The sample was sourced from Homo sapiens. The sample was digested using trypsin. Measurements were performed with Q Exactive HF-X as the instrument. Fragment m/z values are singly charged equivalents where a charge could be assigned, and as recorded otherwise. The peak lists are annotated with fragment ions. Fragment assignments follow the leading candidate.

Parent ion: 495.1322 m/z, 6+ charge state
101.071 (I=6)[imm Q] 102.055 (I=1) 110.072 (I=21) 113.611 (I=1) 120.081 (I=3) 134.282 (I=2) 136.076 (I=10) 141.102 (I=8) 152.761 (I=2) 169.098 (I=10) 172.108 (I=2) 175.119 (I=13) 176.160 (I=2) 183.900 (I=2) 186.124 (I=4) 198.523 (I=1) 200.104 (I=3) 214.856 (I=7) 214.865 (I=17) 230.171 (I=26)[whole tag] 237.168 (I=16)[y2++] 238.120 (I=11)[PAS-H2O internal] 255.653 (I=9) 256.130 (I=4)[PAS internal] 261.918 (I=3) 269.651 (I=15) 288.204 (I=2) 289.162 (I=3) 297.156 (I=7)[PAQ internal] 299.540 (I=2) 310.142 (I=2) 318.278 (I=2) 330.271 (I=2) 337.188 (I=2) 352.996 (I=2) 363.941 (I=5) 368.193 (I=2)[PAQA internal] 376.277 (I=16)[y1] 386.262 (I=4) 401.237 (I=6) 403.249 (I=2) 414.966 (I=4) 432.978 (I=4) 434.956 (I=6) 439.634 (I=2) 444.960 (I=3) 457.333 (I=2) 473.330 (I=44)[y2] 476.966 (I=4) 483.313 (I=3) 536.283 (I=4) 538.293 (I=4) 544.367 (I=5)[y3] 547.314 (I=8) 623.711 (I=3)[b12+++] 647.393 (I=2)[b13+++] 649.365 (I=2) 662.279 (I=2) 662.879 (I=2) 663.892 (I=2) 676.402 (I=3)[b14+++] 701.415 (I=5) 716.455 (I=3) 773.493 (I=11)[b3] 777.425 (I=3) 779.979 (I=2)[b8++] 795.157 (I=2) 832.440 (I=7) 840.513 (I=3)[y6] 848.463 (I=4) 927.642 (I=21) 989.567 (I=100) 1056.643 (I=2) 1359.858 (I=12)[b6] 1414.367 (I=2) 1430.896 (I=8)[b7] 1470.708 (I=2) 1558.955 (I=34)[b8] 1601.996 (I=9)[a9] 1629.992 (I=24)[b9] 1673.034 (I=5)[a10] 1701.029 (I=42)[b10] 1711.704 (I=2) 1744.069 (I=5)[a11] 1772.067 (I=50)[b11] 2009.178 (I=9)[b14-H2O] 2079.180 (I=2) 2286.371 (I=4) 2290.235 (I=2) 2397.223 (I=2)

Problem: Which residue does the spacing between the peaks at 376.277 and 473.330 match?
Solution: The interval measures 97.053 and matches proline (P), residue mass 97.053.

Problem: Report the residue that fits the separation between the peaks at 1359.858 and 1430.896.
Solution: It works out to 71.038, which fits alanine (A) (residue mass 71.037).

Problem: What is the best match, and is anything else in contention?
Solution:
  (tmt)-AK(tmt)DQTK(tmt)AQAAAPASVPAQAPK(tmt), firm, 99%

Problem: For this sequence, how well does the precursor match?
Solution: Calculated m/z: 495.1328; error: -1.2 ppm.